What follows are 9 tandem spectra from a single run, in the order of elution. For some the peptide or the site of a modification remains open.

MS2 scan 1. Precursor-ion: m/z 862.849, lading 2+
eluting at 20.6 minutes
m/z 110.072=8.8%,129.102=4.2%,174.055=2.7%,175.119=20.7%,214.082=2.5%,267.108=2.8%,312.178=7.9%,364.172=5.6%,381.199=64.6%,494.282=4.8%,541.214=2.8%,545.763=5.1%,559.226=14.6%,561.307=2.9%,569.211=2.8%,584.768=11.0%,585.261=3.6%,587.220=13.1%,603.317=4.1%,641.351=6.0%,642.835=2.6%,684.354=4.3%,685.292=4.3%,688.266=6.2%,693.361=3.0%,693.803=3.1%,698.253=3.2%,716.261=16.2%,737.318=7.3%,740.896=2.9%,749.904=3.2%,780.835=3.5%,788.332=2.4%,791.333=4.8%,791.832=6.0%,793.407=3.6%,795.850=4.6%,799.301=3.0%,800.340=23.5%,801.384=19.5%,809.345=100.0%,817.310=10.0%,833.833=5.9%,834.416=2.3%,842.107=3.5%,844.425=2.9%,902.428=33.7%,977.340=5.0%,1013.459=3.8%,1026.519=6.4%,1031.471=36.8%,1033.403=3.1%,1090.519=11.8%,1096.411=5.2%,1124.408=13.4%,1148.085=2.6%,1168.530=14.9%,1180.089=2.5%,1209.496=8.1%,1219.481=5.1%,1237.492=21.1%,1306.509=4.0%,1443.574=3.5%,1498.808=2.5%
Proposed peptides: no peptide assigned
Measured neutral mass: 1723.683 Da

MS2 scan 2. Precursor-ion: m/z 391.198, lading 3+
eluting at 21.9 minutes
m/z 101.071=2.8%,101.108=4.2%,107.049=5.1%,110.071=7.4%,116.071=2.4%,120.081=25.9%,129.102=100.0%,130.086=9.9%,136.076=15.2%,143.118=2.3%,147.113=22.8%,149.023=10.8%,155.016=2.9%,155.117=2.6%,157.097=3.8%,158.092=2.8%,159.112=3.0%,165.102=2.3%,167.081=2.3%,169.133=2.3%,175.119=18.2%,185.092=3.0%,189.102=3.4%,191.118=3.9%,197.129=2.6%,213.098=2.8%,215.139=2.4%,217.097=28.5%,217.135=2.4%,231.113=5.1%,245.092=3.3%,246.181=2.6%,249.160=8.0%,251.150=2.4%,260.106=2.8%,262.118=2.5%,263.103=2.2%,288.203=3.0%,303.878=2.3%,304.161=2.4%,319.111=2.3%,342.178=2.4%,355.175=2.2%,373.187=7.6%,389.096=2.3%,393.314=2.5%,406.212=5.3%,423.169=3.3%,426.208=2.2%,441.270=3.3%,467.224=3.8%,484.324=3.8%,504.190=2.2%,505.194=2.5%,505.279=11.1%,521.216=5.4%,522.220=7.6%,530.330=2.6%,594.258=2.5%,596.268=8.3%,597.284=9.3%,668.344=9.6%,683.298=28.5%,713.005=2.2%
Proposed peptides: unknown
Measured neutral mass: 1170.572 Da

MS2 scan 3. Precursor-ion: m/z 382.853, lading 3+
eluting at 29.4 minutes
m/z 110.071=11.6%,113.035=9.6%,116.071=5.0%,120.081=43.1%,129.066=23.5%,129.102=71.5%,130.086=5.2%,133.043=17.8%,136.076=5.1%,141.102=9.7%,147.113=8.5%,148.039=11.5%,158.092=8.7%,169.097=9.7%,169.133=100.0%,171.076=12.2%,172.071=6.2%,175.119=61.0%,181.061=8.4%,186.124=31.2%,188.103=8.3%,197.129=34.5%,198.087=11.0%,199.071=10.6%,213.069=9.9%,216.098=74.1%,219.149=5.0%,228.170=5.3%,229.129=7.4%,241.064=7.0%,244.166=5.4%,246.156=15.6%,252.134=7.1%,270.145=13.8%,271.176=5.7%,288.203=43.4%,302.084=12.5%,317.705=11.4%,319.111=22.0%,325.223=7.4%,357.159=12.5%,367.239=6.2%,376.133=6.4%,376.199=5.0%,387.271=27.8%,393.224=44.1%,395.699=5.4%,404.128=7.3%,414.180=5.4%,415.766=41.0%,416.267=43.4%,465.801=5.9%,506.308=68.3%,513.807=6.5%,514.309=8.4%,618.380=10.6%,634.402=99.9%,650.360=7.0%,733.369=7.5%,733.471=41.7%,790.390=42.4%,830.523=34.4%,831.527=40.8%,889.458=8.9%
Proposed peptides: no confident match
Measured neutral mass: 1145.537 Da

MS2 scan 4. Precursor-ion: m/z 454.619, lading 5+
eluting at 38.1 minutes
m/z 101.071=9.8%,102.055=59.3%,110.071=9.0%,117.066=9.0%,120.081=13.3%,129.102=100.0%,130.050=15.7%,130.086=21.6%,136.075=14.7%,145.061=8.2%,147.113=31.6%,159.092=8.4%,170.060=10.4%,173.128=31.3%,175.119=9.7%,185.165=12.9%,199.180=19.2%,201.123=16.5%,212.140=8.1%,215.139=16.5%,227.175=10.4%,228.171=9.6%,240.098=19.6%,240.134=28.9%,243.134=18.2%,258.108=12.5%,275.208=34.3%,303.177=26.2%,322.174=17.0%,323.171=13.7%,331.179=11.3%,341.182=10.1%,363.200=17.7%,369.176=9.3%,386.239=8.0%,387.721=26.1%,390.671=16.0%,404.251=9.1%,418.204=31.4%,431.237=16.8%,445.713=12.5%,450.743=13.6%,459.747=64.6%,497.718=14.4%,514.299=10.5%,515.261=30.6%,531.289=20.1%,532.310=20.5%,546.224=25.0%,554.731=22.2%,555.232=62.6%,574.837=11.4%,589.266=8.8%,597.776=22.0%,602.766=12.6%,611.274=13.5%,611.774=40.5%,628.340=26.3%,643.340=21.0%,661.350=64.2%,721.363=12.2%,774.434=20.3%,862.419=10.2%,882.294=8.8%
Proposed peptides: unassigned
Measured neutral mass: 2268.059 Da

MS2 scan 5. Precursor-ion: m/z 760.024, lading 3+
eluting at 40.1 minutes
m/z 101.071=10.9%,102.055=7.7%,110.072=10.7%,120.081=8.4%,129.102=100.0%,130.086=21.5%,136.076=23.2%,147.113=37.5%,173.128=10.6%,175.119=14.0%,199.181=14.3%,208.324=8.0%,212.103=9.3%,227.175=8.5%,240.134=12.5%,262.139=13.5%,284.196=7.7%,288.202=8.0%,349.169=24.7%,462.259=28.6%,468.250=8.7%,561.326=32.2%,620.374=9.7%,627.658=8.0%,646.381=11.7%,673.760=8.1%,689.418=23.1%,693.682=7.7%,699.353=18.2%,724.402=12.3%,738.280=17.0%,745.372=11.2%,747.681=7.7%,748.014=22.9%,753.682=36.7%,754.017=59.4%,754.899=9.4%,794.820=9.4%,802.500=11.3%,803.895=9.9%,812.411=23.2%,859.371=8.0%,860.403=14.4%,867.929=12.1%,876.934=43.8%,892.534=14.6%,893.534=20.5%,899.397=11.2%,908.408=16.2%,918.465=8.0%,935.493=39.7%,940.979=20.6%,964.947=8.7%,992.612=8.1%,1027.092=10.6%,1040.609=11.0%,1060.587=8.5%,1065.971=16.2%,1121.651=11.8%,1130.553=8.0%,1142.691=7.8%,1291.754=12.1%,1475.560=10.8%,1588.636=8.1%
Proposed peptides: unassigned
Measured neutral mass: 2277.050 Da

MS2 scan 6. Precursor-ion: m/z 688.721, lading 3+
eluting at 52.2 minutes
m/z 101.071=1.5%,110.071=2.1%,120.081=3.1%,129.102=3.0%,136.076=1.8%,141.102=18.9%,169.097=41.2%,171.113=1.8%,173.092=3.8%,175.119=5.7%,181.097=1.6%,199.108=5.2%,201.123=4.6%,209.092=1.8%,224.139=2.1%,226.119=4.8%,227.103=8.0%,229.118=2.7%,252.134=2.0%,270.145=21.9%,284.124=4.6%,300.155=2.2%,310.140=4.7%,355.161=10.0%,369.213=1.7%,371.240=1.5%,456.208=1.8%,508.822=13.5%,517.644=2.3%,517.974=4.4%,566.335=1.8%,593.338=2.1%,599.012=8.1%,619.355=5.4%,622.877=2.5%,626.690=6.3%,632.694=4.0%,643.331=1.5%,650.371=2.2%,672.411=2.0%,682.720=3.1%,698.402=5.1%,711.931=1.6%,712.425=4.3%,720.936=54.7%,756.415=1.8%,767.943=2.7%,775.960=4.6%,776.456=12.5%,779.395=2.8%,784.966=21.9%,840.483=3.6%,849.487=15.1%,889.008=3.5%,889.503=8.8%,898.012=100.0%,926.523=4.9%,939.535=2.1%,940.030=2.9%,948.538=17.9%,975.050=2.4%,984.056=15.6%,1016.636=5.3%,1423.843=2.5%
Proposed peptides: unidentified
Measured neutral mass: 2063.141 Da

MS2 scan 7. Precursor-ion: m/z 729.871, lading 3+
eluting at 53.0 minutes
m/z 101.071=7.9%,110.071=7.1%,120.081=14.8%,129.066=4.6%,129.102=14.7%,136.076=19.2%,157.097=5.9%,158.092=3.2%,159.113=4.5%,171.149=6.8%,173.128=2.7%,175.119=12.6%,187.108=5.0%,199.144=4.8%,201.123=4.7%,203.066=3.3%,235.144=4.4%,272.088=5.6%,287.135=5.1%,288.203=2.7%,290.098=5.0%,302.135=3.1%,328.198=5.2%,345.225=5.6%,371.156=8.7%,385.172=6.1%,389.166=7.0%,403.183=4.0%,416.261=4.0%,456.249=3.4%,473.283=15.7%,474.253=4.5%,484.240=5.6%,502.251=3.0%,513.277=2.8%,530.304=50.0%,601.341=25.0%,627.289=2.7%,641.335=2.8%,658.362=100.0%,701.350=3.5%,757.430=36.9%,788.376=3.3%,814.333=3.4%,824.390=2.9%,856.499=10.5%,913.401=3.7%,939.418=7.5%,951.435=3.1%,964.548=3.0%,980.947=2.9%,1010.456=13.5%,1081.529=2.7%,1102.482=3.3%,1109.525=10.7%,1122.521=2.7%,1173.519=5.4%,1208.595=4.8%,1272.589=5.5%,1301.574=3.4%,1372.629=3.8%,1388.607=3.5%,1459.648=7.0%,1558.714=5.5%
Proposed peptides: none found
Measured neutral mass: 2186.591 Da

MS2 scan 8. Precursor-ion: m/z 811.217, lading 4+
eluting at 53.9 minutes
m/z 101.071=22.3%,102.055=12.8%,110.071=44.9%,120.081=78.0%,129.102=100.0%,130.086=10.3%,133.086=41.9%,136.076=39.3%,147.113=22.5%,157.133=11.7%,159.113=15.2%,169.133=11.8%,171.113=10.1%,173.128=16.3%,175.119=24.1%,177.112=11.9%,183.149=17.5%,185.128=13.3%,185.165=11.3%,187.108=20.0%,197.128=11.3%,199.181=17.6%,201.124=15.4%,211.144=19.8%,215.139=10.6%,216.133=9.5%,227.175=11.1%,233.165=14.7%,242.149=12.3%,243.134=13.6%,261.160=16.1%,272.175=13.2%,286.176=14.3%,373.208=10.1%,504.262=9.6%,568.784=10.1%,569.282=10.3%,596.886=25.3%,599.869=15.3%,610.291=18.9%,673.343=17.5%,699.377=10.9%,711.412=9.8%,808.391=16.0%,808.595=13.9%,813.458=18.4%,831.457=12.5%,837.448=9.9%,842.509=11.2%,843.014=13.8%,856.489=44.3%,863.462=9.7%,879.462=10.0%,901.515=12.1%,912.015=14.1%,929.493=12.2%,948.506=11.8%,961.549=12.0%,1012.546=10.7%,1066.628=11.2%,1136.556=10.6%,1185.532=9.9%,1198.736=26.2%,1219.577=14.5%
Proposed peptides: no reliable match
Measured neutral mass: 3240.839 Da

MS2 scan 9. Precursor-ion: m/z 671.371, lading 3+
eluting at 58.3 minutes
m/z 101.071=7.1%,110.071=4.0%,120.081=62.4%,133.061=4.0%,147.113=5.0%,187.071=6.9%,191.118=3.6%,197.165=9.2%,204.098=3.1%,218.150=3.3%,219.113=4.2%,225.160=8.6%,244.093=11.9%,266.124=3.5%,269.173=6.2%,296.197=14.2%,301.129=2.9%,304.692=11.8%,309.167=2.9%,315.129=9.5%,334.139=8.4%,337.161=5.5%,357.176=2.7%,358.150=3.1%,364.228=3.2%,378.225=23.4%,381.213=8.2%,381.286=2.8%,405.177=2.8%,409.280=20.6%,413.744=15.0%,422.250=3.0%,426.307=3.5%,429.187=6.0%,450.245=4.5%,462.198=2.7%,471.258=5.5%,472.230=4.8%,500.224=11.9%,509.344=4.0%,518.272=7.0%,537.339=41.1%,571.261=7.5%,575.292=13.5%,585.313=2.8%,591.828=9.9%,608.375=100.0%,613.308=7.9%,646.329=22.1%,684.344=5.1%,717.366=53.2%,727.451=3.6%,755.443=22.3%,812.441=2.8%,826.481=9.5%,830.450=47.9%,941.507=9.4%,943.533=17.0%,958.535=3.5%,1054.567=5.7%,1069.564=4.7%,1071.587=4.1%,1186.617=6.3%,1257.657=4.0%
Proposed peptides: none found
Measured neutral mass: 2011.091 Da

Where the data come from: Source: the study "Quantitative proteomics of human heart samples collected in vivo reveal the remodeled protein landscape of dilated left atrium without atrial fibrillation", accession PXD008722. Biological source: Homo sapiens. Recorded for this sample: material: right atrium biopsy; clinical group: mitral valve regurgitation; fraction: 6. The enzyme used for digestion was trypsin. Spectra were acquired by HCD fragmentation; the instrument was Q Exactive.